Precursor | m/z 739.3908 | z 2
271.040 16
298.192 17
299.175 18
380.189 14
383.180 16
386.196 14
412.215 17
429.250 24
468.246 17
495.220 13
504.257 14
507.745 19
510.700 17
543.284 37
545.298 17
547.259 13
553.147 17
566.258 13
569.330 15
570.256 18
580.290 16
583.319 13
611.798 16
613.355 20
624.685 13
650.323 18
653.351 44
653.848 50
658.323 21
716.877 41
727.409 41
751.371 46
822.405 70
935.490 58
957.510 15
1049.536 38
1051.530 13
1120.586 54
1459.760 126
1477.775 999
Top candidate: ATK[+57.0215]ANLATFEAQR
Chance of being right: 0.75
Precursor neutral mass: 1476.767 Da
Fragment assignments: 1477.775 is precursor | 822.405 is y7 | 935.490 is y8 | 1120.586 is y10 | 653.848 is y11++ iso1 | 751.371 is y6 | 653.351 is y11++ | 727.409 is b7 | 1049.536 is y9 | 543.284 is b5 | 429.250 is b4 | 650.323 is y5 | 468.246 is y8++ | 412.215 is b4-NH3 | 957.510 is b9-H2O

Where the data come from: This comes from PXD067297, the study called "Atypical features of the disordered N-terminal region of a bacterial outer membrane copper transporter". Organism: Caulobacter vibrioides NA1000. Periplasmic/OM extraction with Zwittergent, FASP digestion with trypsin or trypsin/Glu-C, nanoElute C18 column, timsTOF Pro PASEF, Mascot search. Recorded for this sample: strain: NA1000; medium: PYE. Proteins were cut into peptides with trypsin. Instrument used: timsTOF Pro.